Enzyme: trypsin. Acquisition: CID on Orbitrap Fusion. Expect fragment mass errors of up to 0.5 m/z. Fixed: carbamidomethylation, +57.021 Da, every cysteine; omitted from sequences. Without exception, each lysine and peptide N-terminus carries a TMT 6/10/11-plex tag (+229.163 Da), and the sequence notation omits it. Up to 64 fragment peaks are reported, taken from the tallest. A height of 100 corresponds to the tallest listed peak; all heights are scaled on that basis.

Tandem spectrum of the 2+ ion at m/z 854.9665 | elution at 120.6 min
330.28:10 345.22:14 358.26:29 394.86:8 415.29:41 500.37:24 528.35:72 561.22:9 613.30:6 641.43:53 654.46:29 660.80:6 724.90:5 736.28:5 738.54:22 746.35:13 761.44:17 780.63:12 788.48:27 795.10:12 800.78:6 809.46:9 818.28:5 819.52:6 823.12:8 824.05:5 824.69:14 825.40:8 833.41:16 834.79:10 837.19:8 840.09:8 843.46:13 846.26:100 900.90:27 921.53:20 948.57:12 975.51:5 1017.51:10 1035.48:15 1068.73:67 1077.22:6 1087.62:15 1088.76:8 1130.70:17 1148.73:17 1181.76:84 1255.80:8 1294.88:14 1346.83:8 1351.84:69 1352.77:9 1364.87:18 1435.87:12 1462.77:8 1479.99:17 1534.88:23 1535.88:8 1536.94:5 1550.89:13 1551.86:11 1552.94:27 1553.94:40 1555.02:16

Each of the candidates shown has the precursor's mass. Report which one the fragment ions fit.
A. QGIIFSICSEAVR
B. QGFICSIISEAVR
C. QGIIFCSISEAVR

QGIIFCSISEAVR, candidate C.

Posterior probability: 0.99
Explained peaks: prec-H2O(2+) = 846.26 | y10 = 1181.76 | b3 = 528.35 | y12 = 1351.84 | y9 = 1068.73 | b4 = 641.43 | b2 = 415.29 | b1 = 358.26 | b5 = 788.48 | a3 = 500.37 | b12 = 1534.88 | y8 = 921.53 | b10 = 1364.87 | y7 = 761.44 | b8 = 1148.73 | b8-H2O = 1130.70 | b7 = 1035.48 | y3 = 345.22 | b11 = 1435.87 | b6 = 948.57 | b7-H2O = 1017.51 | a1 = 330.28 | y5 = 561.22 | y12+i = 1352.77 | b10-H2O = 1346.83 | b12+i = 1535.88